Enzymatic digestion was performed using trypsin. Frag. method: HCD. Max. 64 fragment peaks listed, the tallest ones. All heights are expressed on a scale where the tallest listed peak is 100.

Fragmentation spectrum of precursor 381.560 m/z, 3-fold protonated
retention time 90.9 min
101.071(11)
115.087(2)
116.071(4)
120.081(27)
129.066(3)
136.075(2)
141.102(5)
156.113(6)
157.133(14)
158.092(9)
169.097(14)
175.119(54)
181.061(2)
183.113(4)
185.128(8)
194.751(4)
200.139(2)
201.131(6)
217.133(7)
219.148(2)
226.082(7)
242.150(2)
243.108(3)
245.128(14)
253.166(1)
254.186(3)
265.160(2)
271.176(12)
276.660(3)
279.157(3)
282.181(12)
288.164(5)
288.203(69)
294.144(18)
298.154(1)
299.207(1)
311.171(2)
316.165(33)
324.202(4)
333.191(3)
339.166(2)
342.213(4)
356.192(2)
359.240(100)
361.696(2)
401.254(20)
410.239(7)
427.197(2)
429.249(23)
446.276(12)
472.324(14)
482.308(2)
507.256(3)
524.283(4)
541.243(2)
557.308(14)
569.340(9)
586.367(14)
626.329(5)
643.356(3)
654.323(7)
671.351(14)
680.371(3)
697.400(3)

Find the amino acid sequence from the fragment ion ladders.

Precursor: m/z 381.560; charge: 3+; neutral mass: 1141.658 Da.

y ions in order from the C-terminus, measured from water plus a proton (19.018):
y1 175.119: +156.101 = R
y2 288.203: +113.084 = L/I
y3 359.240: +71.037 = A
y4 472.324: +113.084 = L/I
y5 586.367: +114.043 = N
From the final y ion to the full peptide (MH+): 556.30 = an unresolved gap

In the b series, reading runs from the N-terminus and begins at a proton (1.007):
b2 245.128: +244.121 = possibly F + P, or L/I + M
b3 316.165: +71.037 = A
b4 429.249: +113.084 = L/I
b5 557.308: +128.059 = Q
b6 671.351: +114.043 = N

What the steps support is [gap 244.121]ALQNLALR; they leave the rest open. L is written for L/I.

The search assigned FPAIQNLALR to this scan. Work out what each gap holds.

- FP: calculated 244.121, observed 244.121
Whole peptide: calculated 1141.661 Da, measured 1141.658.

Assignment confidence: confident, 98%
Annotation: imm(Q) = 101.071, imm(F) = 120.081, internal-PA-CO = 141.102, internal-AI-CO = 157.133, y1-NH3 = 158.092, internal-PA = 169.097, y1 = 175.119, internal-AI = 185.128, a2 = 217.133, internal-IQ = 242.150, internal-QN = 243.108, b2 = 245.128, y2-NH3 = 271.176, internal-PAI = 282.181, y2 = 288.203, b3-H2O = 298.154, b3 = 316.165, y3-NH3 = 342.213, internal-IQN = 356.192, y3 = 359.240, a4 = 401.254, internal-PAIQ = 410.239, b4 = 429.249, y4 = 472.324, internal-PAIQN = 524.283, b5 = 557.308, y5-NH3 = 569.340, y5 = 586.367, a6 = 643.356, b6-NH3 = 654.323, b6 = 671.351, y6-NH3 = 697.400